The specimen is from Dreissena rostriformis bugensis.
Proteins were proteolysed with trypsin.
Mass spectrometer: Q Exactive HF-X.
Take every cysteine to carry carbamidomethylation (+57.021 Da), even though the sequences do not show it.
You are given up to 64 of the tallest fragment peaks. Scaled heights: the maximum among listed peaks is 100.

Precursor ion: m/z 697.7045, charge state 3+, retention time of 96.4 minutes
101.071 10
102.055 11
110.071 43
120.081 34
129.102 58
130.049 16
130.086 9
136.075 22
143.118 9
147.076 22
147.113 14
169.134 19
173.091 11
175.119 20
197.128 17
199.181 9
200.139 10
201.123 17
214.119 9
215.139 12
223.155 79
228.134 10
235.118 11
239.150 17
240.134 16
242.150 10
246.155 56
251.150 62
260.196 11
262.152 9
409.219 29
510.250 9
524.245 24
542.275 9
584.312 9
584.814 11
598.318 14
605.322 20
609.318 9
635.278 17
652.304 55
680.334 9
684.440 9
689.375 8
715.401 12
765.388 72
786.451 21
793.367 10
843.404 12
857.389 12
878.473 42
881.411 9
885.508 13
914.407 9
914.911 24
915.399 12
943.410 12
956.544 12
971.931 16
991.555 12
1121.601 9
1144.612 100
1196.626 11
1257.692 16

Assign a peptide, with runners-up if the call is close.
- QKNLTKEEELLLQDFSR - 99%

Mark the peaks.
mz,ion
175.12,y1
262.15,y2
409.22,y3
524.25,y4
652.30,y5
765.39,y6
878.47,y7
991.56,y8
635.28,y5-NH3
239.15,b2-H2O
240.13,b2-NH3
120.08,b2-H2O 2+
598.32,b10-H2O 2+
101.07,a1
102.06,immonium E
Another precursor seems to contribute: HIGMAVAGLLADAR/2 at m/z 697.88, with y2 246.16, b2 251.15, b5 510.25, b6 609.32, y8 786.45, y9 885.51, y12 1144.61, y13 1257.69